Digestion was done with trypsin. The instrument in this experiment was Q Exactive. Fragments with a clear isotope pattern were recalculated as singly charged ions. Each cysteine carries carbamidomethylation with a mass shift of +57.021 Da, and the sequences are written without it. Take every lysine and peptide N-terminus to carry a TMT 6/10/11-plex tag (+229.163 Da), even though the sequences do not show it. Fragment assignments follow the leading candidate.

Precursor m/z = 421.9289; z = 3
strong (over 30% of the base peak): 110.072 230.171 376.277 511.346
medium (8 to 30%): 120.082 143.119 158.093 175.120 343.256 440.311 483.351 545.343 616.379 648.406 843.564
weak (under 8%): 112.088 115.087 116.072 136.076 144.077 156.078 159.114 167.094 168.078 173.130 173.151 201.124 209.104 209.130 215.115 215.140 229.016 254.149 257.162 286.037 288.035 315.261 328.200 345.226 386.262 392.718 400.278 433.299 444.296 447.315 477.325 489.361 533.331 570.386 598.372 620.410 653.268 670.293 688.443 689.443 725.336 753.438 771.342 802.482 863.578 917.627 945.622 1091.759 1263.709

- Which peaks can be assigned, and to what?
    175.120 y1+ +R
  345.226 y3+ +LG
  444.296 y4+ +V
  545.343 y5+ +T
  616.379 y6+ +A
  753.438 y7+ +H
  343.256 b1+ +L
  440.311 b2+ +P
  511.346 b3+ +A
  648.406 b4+ +H
  158.093 y1-NH3+
  215.115 y2-NH3+
  328.200 y3-NH3+
  598.372 y6-H2O+
  802.482 b6-H2O+
  315.261 a1+
  483.351 a3+
  620.410 a4+
  173.130 int TV-CO
  201.124 int TV
  209.104 int AH
  110.072 imm H
  112.088 imm R-NH3
  230.171 intact tag

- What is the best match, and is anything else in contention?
  LPAHATVLGR
Confidence in the match: 99%
Competing matches: none close

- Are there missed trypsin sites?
  None.